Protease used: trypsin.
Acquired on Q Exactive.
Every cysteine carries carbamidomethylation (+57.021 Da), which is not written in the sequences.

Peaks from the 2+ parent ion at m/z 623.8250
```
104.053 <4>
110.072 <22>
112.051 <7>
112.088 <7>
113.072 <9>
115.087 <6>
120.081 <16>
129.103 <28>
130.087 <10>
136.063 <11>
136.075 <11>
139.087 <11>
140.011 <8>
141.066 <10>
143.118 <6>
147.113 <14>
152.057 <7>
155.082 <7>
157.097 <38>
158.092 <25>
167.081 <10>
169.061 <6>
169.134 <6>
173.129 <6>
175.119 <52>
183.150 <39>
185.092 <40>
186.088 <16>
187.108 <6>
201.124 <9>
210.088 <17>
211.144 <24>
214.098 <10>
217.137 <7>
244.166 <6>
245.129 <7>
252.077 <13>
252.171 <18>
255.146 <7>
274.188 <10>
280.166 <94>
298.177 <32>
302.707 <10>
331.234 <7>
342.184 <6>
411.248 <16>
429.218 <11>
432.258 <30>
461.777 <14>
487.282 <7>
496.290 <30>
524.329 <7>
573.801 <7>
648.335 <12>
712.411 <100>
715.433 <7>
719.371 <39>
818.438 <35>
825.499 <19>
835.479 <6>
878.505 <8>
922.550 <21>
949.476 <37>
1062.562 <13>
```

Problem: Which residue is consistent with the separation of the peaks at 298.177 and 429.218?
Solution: The gap amounts to 131.041; the matching residue is methionine (M) at residue mass 131.040.

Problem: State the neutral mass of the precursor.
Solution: 1245.635 Da, which is the difference m/z − 1.00728 multiplied by 2.

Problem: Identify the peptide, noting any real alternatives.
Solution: SPIMVATDVASR
Assignment confidence: confident, 99%

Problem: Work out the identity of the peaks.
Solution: 104.05: imm M | 112.09: imm R-NH3 | 157.10: a2 | 158.09: y1-NH3 | 167.08: b2-H2O | 175.12: y1 | 183.15: int(PI-CO) | 185.09: b2 | 211.14: int(PI) | 280.17: b3-H2O | 298.18: b3 | 342.18: int(PIM) | 429.22: b4 | 432.26: y4 | 648.34: y6 | 719.37: y7 | 818.44: y8 | 949.48: y9 | 1062.56: y10